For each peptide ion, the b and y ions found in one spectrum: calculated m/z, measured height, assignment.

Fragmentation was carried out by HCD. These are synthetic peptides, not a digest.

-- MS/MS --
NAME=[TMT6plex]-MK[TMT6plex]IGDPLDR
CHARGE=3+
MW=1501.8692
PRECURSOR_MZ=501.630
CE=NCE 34
1) (175.119,11) = y1
2) (359.738,2) = b2 2+
3) (444.791,1) = b4 2+
4) (500.283,31) = y4
5) (502.304,100) = b5 2+
6) (550.831,1) = b6 2+
7) (607.373,2) = b7 2+
8) (664.886,9) = b8 2+

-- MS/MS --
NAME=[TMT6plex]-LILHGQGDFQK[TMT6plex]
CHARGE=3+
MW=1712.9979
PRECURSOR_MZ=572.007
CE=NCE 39
1) (343.254,20) = b1
2) (353.744,20) = b4 2+
3) (376.276,100) = y1
4) (382.255,15) = b5 2+
5) (446.284,9) = b6 2+
6) (456.338,44) = b2
7) (474.795,4) = b7 2+
8) (504.334,19) = y2
9) (532.309,17) = b8 2+
10) (569.422,71) = b3
11) (573.299,3) = y8 2+
12) (605.843,2) = b9 2+
13) (651.403,22) = y3
14) (706.481,7) = b4
15) (763.503,5) = b5
16) (766.430,8) = y4
17) (823.451,18) = y5
18) (951.510,3) = y6
19) (1008.531,8) = y7

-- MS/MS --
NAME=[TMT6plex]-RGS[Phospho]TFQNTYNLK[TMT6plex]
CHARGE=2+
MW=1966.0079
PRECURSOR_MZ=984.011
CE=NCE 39
1) (376.276,100) = y1
2) (386.271,28) = b1
3) (443.293,9) = b2
4) (489.360,32) = y2
5) (603.403,23) = y3
6) (766.466,15) = y4
7) (867.514,15) = y5
8) (981.557,9) = y6
9) (1256.684,4) = y8

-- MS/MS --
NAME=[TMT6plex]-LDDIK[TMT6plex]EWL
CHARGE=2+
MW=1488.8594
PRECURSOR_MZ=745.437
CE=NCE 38
1) (343.254,30) = b1
2) (458.281,37) = b2
3) (459.287,7) = y5 2+
4) (522.329,26) = b5 2+
5) (573.308,100) = b3
6) (574.313,15) = y7 2+
7) (586.850,80) = b6 2+
8) (679.890,30) = b7 2+
9) (686.392,24) = b4
10) (804.482,25) = y4
11) (917.566,40) = y5
12) (1032.593,21) = y6
13) (1147.620,23) = y7

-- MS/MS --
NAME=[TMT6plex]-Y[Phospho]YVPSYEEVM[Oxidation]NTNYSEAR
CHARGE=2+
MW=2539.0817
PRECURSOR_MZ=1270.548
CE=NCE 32
1) (175.119,75) = y1
2) (246.156,100) = y2
3) (375.199,23) = y3
4) (462.231,39) = y4
5) (473.200,37) = b1
6) (625.294,34) = y5
7) (636.263,69) = b2
8) (735.332,100) = b3
9) (739.337,46) = y6
10) (840.385,29) = y7
11) (903.386,2) = y15 2+
12) (919.416,2) = b5
13) (954.428,44) = y8
14) (1082.480,14) = b6
15) (1101.463,15) = y9
16) (1200.531,18) = y10
17) (1211.522,17) = b7
18) (1329.574,9) = y11
19) (1340.565,41) = b8
20) (1439.633,27) = b9
21) (1805.765,28) = y15

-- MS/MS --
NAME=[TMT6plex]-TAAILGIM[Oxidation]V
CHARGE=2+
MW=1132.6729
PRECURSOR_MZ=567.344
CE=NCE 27
1) (265.122,84) = y2
2) (331.218,1) = b1
3) (378.206,6) = y3
4) (402.255,1) = b2
5) (435.227,5) = y4
6) (473.292,8) = b3
7) (548.311,6) = y5
8) (586.376,35) = b4
9) (699.460,39) = b5
10) (756.482,100) = b6
11) (869.566,72) = b7
12) (1016.601,3) = b8

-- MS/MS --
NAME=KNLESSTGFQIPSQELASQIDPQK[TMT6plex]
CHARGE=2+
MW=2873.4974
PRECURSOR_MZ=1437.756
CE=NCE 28
1) (376.276,10) = y1
2) (601.387,100) = y3
3) (716.414,12) = y4
4) (817.405,3) = b8
5) (829.498,3) = y5
6) (957.557,3) = y6
7) (964.473,5) = b9
8) (1044.589,7) = y7
9) (1092.532,17) = b10
10) (1115.626,5) = y8
11) (1205.616,46) = b11
12) (1228.710,2) = y9
13) (1357.752,3) = y10
14) (1373.708,1) = y23 2+
15) (1389.701,2) = b13
16) (1517.759,2) = b14
17) (1572.843,1) = y12
18) (1646.802,2) = b15
19) (1669.896,27) = y13
20) (1759.886,2) = b16
21) (1782.980,2) = y14
22) (1830.923,3) = b17

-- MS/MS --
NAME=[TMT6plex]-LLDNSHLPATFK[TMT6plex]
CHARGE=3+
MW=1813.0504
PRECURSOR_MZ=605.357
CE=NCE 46
1) (262.176,1) = y2 2+
2) (343.254,44) = b1
3) (376.276,44) = y1
4) (455.253,2) = b6 2+
5) (456.338,26) = b2
6) (523.344,30) = y2
7) (571.365,100) = b3
8) (624.392,32) = y3
9) (685.408,86) = b4
10) (695.429,20) = y4
11) (736.409,1) = y11 2+
12) (772.440,67) = b5
13) (792.482,34) = y5
14) (905.566,1) = y6
15) (909.499,4) = b6

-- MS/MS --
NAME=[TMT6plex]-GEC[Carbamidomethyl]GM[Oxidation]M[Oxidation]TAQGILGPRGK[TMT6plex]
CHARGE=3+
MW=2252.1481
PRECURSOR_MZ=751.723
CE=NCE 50
1) (287.192,61) = b1
2) (343.729,8) = y4 2+
3) (372.240,10) = y5 2+
4) (376.276,35) = y1
5) (416.234,96) = b2
6) (428.782,6) = y6 2+
7) (433.297,89) = y2
8) (513.835,7) = y8 2+
9) (576.265,44) = b3
10) (577.864,7) = y9 2+
11) (613.383,44) = y10 2+
12) (633.286,100) = b4
13) (663.906,6) = y11 2+
14) (686.451,7) = y4
15) (743.473,27) = y5
16) (780.322,12) = b5
17) (856.557,22) = y6
18) (1026.662,23) = y8
19) (1154.721,10) = y9
20) (1225.758,14) = y10
21) (1326.806,4) = y11